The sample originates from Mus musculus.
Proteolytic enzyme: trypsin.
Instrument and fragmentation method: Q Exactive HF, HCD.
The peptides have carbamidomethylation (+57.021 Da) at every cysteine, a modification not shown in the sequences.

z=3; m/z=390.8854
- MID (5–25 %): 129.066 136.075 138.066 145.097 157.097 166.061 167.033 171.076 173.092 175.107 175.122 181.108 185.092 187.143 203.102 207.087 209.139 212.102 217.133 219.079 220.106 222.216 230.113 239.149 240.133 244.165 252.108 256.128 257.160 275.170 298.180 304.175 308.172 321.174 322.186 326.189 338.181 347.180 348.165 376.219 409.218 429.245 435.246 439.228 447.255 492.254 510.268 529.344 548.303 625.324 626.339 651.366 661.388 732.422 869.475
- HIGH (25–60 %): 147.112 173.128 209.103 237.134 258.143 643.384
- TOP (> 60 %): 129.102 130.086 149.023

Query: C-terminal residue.
Lysine, symbol K.

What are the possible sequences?
TTVHAITATQK
Posterior probability: 99%

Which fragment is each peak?
147.112 [y1]; 275.170 [y2]; 376.219 [y3]; 447.255 [y4]; 548.303 [y5]; 661.388 [y6]; 732.422 [y7]; 869.475 [y8]; 435.246 [y8++]; 203.102 [b2]; 439.228 [b4]; 510.268 [b5]; 129.102 [y1-H2O]; 130.086 [y1-NH3]; 257.160 [y2-H2O]; 258.143 [y2-NH3]; 429.245 [y4-H2O]; 643.384 [y6-H2O]; 185.092 [b2-H2O]; 492.254 [b5-H2O]; 175.107 [a2]; 308.172 [internal VHA]; 322.186 [internal HAI]; 338.181 [internal TVH]; 409.218 [internal TVHA]

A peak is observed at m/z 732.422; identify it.
Ion y7 is the peak at m/z 732.422: the last 7 residues (AITATQK), charge 1+.

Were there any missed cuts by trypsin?
It has none.

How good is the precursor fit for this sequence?
Error in ppm: -5.2 (calculated m/z 390.8874).

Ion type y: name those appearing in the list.
y1, y2, y3, y4, y5, y6, y7 and y8.